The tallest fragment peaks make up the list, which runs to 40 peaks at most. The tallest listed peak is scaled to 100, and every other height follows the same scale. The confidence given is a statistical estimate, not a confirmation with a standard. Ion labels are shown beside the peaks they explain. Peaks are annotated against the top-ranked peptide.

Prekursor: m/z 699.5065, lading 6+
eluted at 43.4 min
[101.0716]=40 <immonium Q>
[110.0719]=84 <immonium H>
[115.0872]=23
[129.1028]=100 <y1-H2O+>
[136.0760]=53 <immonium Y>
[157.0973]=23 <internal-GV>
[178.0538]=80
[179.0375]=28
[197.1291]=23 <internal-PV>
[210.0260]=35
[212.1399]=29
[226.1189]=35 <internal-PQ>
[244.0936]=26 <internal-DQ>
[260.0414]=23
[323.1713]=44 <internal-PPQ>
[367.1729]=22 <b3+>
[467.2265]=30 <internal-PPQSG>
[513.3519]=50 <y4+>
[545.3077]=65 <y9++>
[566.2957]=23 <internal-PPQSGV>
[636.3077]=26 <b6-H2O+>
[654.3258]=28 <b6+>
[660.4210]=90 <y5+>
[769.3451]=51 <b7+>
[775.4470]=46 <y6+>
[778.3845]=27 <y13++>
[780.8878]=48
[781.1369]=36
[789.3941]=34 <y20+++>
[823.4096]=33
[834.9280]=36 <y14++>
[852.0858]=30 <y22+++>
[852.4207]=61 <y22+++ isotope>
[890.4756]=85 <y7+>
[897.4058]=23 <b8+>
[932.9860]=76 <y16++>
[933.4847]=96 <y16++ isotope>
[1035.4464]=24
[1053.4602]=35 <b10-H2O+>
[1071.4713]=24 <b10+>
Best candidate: TQHSSLDQSSPPQSGVSTSYNHPVLGMYDAKDDFPLRK via the M+2 peak
Certainty: 0.85
Mods: none; Chemical formula: C181H277N51O62S; Calculated mass: 4188.9811 Da; Intensity explained: 79%; Bond coverage: 15 of 37; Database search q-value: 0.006; Neutral mass: 4190.995 Da (M+2 peak); Stretches of unproven order: T1-H3, S4-L6, P11-V16, S17-T18, S19-H22, P23-V24, G26-D29, A30-K31, P35-K38

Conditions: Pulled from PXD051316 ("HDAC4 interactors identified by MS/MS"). The sample was taken from Homo sapiens. Experimental condition: strain: SK-LMS-1; material: cell lysate; genotype: HDAC4-GFP expression; treatment: HDAC4-GFP pull-down (GFP-Trap beads); extract: immunoprecipitate, in-gel trypsin digest; method: nano LC-MS/MS, Top20 data-dependent acquisition. Proteins were subjected to digestion with trypsin. Frag. method: HCD.